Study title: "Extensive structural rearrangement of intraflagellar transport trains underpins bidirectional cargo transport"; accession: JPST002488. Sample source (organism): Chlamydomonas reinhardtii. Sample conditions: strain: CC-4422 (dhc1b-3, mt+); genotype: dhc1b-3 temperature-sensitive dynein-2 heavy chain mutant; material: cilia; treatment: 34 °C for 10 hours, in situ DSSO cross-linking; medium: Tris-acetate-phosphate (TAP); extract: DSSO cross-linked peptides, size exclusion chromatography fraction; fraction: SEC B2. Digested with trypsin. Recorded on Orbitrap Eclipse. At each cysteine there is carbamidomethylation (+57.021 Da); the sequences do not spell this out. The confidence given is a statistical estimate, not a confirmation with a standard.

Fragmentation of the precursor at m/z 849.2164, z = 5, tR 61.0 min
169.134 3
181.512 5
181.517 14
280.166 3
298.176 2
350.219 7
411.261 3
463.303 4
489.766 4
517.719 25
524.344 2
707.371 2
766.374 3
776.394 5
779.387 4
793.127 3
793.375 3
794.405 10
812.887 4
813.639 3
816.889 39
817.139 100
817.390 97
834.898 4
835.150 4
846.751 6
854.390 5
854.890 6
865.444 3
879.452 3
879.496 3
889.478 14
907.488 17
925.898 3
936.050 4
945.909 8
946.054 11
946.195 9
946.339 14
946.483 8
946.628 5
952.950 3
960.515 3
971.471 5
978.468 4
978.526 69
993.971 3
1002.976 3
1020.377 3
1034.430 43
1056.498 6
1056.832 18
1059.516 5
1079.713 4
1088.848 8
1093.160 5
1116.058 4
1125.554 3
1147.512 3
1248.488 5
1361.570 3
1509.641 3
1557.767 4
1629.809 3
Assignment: LVHIEDSLAPPCTCLMCLDIFKAPVTLIPCGHTFCR (prob. 90%)
Calculated monoisotopic mass: 4241.0426 Da
Explained intensity: 38%
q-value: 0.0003
From protein: RING-type domain-containing protein (CHLRE_03g158400v5, A0A2K3DW76)
Protein positions: 748-783
Observed mass: 4241.046 Da
Order taken from the database: L1-H3, E5-D6, P11-A23, P24-L27, P29-R36
Ion assignments:
280.166 → internal PVT-H2O
298.176 → internal PVT
350.219 → b3
411.261 → internal PVTL
463.303 → b4
489.766 → b9++
517.719 → y8++
524.344 → internal PVTLI
707.371 → b6
776.394 → b7-H2O
779.387 → y13++
794.405 → b7
879.496 → a8
889.478 → b8-H2O
907.488 → b8
960.515 → b9-H2O
978.526 → b9
1034.430 → y8
1056.498 → y26+++
1056.832 → y26+++ isotope
1088.848 → y27+++
1147.512 → y9
1557.767 → y13